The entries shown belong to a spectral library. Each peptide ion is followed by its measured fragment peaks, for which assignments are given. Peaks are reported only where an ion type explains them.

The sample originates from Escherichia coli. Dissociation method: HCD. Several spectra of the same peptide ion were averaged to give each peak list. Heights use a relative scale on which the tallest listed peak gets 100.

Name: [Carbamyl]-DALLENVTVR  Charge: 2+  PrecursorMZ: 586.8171
102.06/5 [immonium E],
131.04/4 [a(1)],
157.13/6 [internal-AL-CO],
158.09/2 [y(1)-NH3],
159.04/11 [b(1)],
173.13/6 [internal-VT-CO],
175.12/29 [y(1)],
185.13/5 [internal-AL],
199.18/11 [internal-LL-CO],
201.12/4 [internal-VT],
202.08/9 [a(2)],
212.07/8 [b(2)-H2O],
215.14/4 [internal-LE-CO],
226.08/3 [internal-EN-H2O],
227.18/7 [internal-LL],
230.08/96 [b(2)],
243.13/5 [internal-LE],
244.09/2 [internal-EN],
274.19/9 [y(2)],
315.17/23 [a(3)],
325.15/5 [b(3)-H2O],
343.16/59 [b(3)],
357.18/4 [internal-LEN],
358.21/3 [y(3)-NH3],
375.23/19 [y(3)],
456.24/10 [b(4)],
474.30/9 [y(4)],
571.32/3 [y(5)-NH3],
699.38/7 [y(6)-H2O],
700.36/6 [y(6)-NH3],
717.39/94 [y(6)],
812.46/3 [y(7)-H2O],
813.45/5 [y(7)-NH3],
830.47/100 [y(7)],
943.56/11 [y(8)],
1014.59/4 [y(9)]
ID confidence: 0.99

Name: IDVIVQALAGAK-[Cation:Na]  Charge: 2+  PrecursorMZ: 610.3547
101.07/10 [immonium Q],
201.12/66 [a(2)],
229.12/100 [b(2)],
328.19/36 [b(3)],
496.30/8 [y(10)²⁺],
553.82/8 [y(11)²⁺],
680.37/28 [y(7)],
779.44/83 [y(8)],
892.52/74 [y(9)],
991.59/36 [y(10)],
1106.62/77 [y(11)]
ID confidence: 0.99

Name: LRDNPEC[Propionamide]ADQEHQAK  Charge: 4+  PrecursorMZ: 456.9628
129.10/20 [y(1)-H2O],
130.09/9 [y(1)-NH3],
147.11/13 [y(1)],
199.11/9 [internal-PE-CO],
200.10/5 [internal-QA],
218.10/12 [internal-C[Propionamide]A-CO],
218.15/9 [y(2)],
227.10/11 [internal-PE],
246.09/4 [internal-C[Propionamide]A],
253.17/7 [b(2)-NH3],
266.12/6 [internal-HQ],
290.15/5 [b(5)-NH3²⁺],
298.66/5 [b(5)²⁺],
328.20/5 [y(3)-H2O],
329.18/6 [y(3)-NH3],
346.21/7 [y(3)],
354.67/4 [b(6)-NH3²⁺],
361.12/5 [internal-C[Propionamide]AD],
361.68/4 [y(6)-H2O²⁺],
362.18/9 [y(6)-NH3²⁺],
385.22/11 [b(3)],
428.20/7 [y(7)²⁺],
442.86/6 [y(11)³⁺],
463.72/9 [y(8)²⁺],
471.27/10 [a(4)],
482.24/20 [b(4)-NH3],
483.27/12 [y(4)],
499.26/100 [b(4)],
542.23/8 [y(9)-NH3²⁺],
550.74/17 [y(9)²⁺],
606.26/9 [y(10)-H2O²⁺],
612.31/8 [y(5)],
723.34/5 [y(6)-NH3],
725.36/6 [b(6)],
740.37/5 [y(6)],
855.40/12 [y(7)],
926.43/6 [y(8)]
ID confidence: 0.99